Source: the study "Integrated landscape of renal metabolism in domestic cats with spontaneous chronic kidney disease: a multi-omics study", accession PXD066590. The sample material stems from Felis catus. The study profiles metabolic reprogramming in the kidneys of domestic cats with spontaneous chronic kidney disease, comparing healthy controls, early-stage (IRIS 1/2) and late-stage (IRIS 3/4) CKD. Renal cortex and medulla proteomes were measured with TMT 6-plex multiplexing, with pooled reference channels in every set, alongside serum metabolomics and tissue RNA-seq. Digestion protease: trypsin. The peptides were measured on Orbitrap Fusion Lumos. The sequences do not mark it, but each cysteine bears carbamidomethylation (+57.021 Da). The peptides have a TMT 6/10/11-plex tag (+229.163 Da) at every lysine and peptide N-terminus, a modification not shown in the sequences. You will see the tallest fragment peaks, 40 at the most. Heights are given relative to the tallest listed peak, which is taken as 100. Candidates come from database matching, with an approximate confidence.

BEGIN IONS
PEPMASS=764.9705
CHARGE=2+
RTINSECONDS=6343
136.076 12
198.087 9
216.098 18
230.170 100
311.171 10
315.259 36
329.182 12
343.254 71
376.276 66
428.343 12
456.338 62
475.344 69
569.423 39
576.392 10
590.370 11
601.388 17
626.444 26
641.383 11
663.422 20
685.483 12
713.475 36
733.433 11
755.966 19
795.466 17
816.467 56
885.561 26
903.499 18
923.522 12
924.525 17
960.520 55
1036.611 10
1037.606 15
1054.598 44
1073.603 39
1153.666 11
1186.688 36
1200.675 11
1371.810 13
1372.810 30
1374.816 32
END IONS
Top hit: IILGSPEDVK
Chance of being right: 99%
Modified residues: only the fixed ones | Theoretical neutral mass: 1527.9278 Da | Bond coverage: 8 of 9 | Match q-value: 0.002 | From protein: Fructose-1,6-bisphosphatase 1 (FBP1, A0ABI7WF20) | Protein positions: 317-326 | Protein's organism: Felis catus | Precursor neutral mass: 1527.926 Da | Specificity: one end was not made by the enzyme
What each peak is: whole tag 230.170, a1 315.259, b1 343.254, y1 376.276, a2 428.343, b2 456.338, y2 475.344, b3 569.423, y3 590.370, b4 626.444, a5 685.483, b5 713.475, precursor-H2O^2 755.966, y5 816.467, y6 903.499, y7 960.520, b8 1054.598, y8 1073.603, b9 1153.666, y9 1186.688